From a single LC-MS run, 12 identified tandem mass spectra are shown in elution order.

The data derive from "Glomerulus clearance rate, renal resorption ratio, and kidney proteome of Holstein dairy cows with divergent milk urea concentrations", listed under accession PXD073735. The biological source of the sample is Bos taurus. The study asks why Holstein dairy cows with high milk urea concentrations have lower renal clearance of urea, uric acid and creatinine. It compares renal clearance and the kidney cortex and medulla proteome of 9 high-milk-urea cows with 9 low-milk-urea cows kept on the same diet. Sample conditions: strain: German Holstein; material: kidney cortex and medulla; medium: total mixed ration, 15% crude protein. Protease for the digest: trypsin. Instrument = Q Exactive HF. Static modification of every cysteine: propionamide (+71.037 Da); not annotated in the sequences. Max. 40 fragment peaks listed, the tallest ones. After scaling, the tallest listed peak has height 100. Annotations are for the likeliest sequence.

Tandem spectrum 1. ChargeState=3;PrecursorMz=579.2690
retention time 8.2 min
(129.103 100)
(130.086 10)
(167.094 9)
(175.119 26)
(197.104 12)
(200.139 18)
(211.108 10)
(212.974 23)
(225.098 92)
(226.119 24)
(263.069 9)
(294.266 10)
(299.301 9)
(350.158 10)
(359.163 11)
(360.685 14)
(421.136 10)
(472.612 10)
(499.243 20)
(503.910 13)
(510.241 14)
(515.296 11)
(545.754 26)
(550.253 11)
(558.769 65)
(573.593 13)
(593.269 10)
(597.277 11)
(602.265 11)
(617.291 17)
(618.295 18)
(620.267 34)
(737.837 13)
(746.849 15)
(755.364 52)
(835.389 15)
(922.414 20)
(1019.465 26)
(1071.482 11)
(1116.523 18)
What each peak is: 175.119 (y1) | 200.139 (b2) | 350.158 (b7-H2O²⁺) | 359.163 (b7²⁺) | 360.685 (y6²⁺) | 421.136 (internal DM(+15.99)AS) | 510.241 (y9²⁺) | 550.253 (y10-NH3²⁺) | 558.769 (y10²⁺) | 573.593 (precursor-NH3³⁺) | 593.269 (y11-H2O²⁺) | 602.265 (b6-H2O) | 620.267 (b6) | 835.389 (y7) | 922.414 (y8) | 1019.465 (y9) | 1116.523 (y10)
Likeliest peptide: AKDM(+15.99)ASPPSDSNESKR [very likely, 90%]
Modifications: oxidation on M4
Molecular formula: C68H114N22O29S
Matched intensity: 38%
Protein: SEC23-interacting protein (SEC23IP, A0AAA9TNE8)

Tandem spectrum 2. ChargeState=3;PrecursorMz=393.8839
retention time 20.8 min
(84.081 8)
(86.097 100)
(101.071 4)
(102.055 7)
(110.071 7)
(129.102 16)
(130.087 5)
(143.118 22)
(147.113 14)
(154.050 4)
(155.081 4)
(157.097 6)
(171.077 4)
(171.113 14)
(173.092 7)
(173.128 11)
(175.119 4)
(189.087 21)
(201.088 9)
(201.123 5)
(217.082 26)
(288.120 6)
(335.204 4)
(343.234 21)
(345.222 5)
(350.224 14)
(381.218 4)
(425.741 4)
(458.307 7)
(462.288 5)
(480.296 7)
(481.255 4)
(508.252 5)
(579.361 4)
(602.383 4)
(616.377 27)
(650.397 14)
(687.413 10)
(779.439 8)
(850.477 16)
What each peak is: 84.081 (Imm-K-NH3) | 86.097 (Imm-L/I) | 102.055 (Imm-E) | 110.071 (Imm-H) | 129.102 (y1-H2O) | 130.087 (y1-NH3) | 147.113 (y1) | 173.092 (internal EA-CO) | 173.128 (a2) | 189.087 (internal SE-CO) | 201.088 (internal EA) | 201.123 (b2) | 217.082 (internal SE) | 288.120 (internal SEA) | 343.234 (y3) | 381.218 (y7-H2O²⁺) | 425.741 (y8²⁺) | 480.296 (y4) | 481.255 (y9-H2O²⁺) | 579.361 (y5) | 650.397 (y6) | 779.439 (y7) | 850.477 (y8)
Likeliest peptide: ISEAEAVHPVK [near certain, 99%]
Modifications: none
Molecular formula: C52H86N14O17
Matched intensity: 69%
Protein: Malonyl-CoA decarboxylase, mitochondrial (MLYCD, A5PJC5)
Another precursor seems to contribute: VASALVAR/2 at m/z 393.75, with 171.113 (b2) | 175.119 (y1) | 345.222 (y3) | 458.307 (y4) | 616.377 (y6) | 687.413 (y7)

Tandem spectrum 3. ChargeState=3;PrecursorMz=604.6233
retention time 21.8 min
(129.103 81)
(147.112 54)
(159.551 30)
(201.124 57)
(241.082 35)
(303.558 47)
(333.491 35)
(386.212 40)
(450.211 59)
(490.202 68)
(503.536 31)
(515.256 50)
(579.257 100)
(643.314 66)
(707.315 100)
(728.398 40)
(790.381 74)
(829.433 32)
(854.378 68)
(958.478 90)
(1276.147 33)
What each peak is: 386.212 (y3-CH4SO) | 450.211 (y3) | 515.256 (y4-CH4SO) | 579.257 (y4) | 643.314 (y5-CH4SO) | 707.315 (y5) | 728.398 (b6) | 790.381 (y6-CH4SO) | 829.433 (b7) | 854.378 (y6) | 958.478 (b8)
Likeliest peptide: KLQTQETEFQEQM(+15.99)R [very likely, 90%]
Modifications: oxidation on M13
Molecular formula: C75H122N22O28S
Matched intensity: 60%
Protein: Golgin A4 (GOLGA4, A0A3Q1N365)

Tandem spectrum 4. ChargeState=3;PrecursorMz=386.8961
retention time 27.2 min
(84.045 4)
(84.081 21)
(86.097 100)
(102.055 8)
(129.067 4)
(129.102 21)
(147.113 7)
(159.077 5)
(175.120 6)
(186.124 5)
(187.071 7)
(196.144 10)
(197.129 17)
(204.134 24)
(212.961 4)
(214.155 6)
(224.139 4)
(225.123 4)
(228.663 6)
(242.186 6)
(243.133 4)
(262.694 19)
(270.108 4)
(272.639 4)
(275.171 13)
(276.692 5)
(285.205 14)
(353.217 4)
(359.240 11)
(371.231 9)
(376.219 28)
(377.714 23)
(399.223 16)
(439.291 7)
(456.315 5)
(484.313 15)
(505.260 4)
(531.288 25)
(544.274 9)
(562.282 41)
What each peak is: 84.045 (Imm-E-H2O) | 84.081 (Imm-K-NH3) | 86.097 (Imm-L/I) | 102.055 (Imm-E) | 129.067 (internal AG) | 129.102 (y1-H2O) | 147.113 (y1) | 159.077 (internal GE-CO) | 186.124 (y2-H2O) | 187.071 (internal GE) | 204.134 (y2) | 225.123 (internal EL-H2O) | 242.186 (b2) | 243.133 (internal EL) | 272.639 (y6-H2O²⁺) | 275.171 (y3) | 353.217 (b3-H2O) | 371.231 (b3) | 376.219 (y4) | 456.315 (a4) | 484.313 (b4) | 505.260 (y5) | 544.274 (y6-H2O) | 562.282 (y6)
Likeliest peptide: LKELIGETAGK [near certain, 99%]
Modifications: none
Molecular formula: C51H91N13O17
Matched intensity: 66%
Protein: Argininosuccinate lyase (ASL, Q3SZJ0)

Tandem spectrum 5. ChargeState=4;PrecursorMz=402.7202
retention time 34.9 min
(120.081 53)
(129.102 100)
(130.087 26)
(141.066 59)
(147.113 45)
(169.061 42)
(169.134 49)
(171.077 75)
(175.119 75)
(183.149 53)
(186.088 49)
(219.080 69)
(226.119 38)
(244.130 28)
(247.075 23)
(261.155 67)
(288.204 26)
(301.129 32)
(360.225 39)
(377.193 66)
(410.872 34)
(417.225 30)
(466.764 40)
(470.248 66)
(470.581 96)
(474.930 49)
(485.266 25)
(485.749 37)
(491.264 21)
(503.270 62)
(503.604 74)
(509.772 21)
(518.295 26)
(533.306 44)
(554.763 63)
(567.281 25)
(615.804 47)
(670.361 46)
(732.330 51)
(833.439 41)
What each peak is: 129.102 (y1-H2O) | 130.087 (y1-NH3) | 147.113 (y1) | 169.061 (b2-NH3) | 186.088 (b2) | 244.130 (y2-NH3) | 261.155 (y2) | 360.225 (y3) | 474.930 (y12³⁺) | 485.266 (y8²⁺) | 491.264 (y4) | 509.772 (b9²⁺)
Likeliest peptide: ANPIDKHIEVMVNK [near certain, 99%]
Modifications: none
Molecular formula: C70H118N20O21S
Matched intensity: 27%
Protein: Sterol carrier protein 2 (SCP2, P07857)

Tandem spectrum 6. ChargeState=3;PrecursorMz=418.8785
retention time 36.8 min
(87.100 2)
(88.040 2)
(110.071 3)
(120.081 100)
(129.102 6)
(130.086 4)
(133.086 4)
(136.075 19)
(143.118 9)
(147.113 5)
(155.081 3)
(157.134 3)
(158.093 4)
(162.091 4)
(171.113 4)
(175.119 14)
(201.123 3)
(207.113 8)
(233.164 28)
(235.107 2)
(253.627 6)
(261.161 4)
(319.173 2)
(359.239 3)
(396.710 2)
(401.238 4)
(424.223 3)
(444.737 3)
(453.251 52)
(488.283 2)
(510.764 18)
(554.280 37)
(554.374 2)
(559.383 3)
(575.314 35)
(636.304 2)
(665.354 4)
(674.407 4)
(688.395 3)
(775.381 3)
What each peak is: 88.040 (Imm-D) | 120.081 (Imm-F) | 158.093 (y1-NH3) | 175.119 (y1) | 207.113 (a2) | 235.107 (b2) | 396.710 (y6²⁺) | 444.737 (y7-NH3²⁺) | 453.251 (y7²⁺) | 510.764 (y8²⁺) | 554.280 (y9²⁺) | 636.304 (y5) | 775.381 (y6-NH3)
Likeliest peptide: FSDLRENFAR [near certain, 99%]
Modifications: none
Molecular formula: C55H83N17O17
Matched intensity: 59%
Protein: Exocyst complex component 1 (EXOC1, F1MC63)

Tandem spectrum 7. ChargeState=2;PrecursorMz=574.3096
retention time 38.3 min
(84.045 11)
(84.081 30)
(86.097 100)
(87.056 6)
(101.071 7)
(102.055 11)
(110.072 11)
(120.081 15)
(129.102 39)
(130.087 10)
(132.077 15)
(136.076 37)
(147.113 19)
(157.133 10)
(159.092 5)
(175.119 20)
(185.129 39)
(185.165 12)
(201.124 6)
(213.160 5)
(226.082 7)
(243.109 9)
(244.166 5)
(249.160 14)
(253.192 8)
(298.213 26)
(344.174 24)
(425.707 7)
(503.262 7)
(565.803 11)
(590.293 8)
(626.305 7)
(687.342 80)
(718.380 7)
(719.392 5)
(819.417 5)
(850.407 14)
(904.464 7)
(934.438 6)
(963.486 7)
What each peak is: 84.045 (Imm-E-H2O) | 86.097 (Imm-L/I) | 101.071 (Imm-Q) | 102.055 (Imm-E) | 136.076 (Imm-Y) | 157.133 (a2) | 175.119 (y1) | 185.129 (b2) | 298.213 (b3) | 344.174 (y6²⁺) | 425.707 (y7²⁺) | 503.262 (y4) | 590.293 (y5) | 687.342 (y6) | 850.407 (y7) | 963.486 (y8)
Likeliest peptide: LALYPSAQER [near certain, 99%]
Modifications: none
Molecular formula: C51H82N14O16
Matched intensity: 61%
Protein: 2',5'-phosphodiesterase 12 (PDE12, Q08DF7)

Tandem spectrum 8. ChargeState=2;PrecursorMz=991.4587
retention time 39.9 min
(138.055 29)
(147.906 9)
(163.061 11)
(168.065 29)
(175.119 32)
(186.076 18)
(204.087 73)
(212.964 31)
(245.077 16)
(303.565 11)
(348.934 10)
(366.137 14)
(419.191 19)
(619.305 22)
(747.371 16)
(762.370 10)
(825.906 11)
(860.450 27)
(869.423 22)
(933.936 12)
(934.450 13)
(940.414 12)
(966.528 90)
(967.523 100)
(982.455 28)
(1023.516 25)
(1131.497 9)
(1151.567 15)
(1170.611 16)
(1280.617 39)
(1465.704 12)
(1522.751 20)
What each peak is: 175.119 (y1) | 245.077 (b2) | 419.191 (y3) | 619.305 (y5) | 747.371 (y6) | 825.906 (y14²⁺) | 860.450 (y7) | 869.423 (y15²⁺) | 933.936 (y16²⁺) | 982.455 (precursor-H2O²⁺) | 1023.516 (y8) | 1151.567 (y9) | 1280.617 (y10) | 1465.704 (y12) | 1522.751 (y13)
Likeliest peptide: DESQGGKEQYLQSIEDR [near certain, 99%]
Modifications: none
Molecular formula: C81H128N24O34
Matched intensity: 39%

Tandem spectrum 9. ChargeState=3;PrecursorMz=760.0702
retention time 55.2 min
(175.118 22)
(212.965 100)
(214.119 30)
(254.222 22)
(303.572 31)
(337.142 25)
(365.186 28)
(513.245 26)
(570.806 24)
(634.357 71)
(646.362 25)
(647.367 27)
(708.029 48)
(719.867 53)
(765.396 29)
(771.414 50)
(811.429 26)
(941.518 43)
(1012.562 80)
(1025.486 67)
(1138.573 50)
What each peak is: 214.119 (b3) | 365.186 (y3) | 513.245 (b10²⁺) | 570.806 (y11²⁺) | 634.357 (y6) | 708.029 (y20³⁺) | 771.414 (y7) | 941.518 (y9) | 1012.562 (y10) | 1025.486 (b10) | 1138.573 (b11)
Likeliest peptide: GVGPVKENDEIQAGIHGVLSMK [very likely, 90%]
Modifications: none
Molecular formula: C98H164N28O32S
Matched intensity: 59%
Protein: Oxaloacetate tautomerase FAHD1, mitochondrial (FAHD1, Q2HJ98)

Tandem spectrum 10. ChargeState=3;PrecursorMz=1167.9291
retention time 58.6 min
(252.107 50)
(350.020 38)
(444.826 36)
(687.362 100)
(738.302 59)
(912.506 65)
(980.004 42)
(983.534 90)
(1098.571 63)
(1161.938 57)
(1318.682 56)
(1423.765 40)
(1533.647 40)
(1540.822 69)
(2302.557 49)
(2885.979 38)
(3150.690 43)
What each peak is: 252.107 (b2) | 687.362 (y6) | 738.302 (b6) | 912.506 (y8) | 983.534 (y9) | 1098.571 (y10) | 1161.938 (precursor-H2O³⁺) | 1318.682 (y25²⁺) | 1423.765 (y27-NH3²⁺) | 1540.822 (y14)
Likeliest peptide: NHEEEVKGLQNQIANSGLTVELDAPKPQDLSK [very likely, 90%]
Modifications: none
Molecular formula: C149H245N43O54
Matched intensity: 69%

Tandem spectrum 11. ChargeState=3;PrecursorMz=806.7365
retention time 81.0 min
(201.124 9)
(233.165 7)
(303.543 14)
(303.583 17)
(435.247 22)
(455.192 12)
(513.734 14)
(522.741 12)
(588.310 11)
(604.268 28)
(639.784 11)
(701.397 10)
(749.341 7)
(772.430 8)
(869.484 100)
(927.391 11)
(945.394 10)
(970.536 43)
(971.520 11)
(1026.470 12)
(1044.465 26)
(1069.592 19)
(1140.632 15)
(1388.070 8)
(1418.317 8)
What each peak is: 201.124 (internal VT) | 435.247 (y9²⁺) | 588.310 (y6) | 701.397 (y7) | 772.430 (y8) | 869.484 (y9) | 927.391 (b9-H2O) | 945.394 (b9) | 970.536 (y10) | 1044.465 (b10) | 1069.592 (y11) | 1140.632 (y12)
Likeliest peptide: TPDEGAWTSVYAAVTPALEGLGGR [very likely, 90%]
Modifications: none
Molecular formula: C107H164N28O36
Matched intensity: 64%
Protein: Dehydrogenase/reductase X-linked (DHRSX, A0AAA9TRV0)

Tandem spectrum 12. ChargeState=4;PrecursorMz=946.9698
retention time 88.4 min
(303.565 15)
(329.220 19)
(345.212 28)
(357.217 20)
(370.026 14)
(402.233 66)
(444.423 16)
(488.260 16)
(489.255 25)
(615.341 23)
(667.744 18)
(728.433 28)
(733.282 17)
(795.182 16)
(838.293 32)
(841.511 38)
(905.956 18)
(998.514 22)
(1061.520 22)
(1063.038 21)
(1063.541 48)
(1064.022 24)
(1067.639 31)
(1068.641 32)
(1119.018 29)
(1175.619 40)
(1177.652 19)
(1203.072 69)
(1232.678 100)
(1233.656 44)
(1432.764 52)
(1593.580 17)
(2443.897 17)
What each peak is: 345.212 (y3) | 402.233 (y4) | 615.341 (y6) | 728.433 (y7) | 838.293 (b7) | 841.511 (y8) | 1175.619 (y11) | 1232.678 (y12) | 1432.764 (y14)
Likeliest peptide: DM(+15.99)EM(+15.99)ADITNESTIISELVQTVSLGGNYLLNVGPTK [very likely, 90%]
Modifications: oxidation on M2 and oxidation on M4
Molecular formula: C161H266N40O60S2
Matched intensity: 41%
Protein: Tissue alpha-L-fucosidase (FUCA1, Q2KIM0)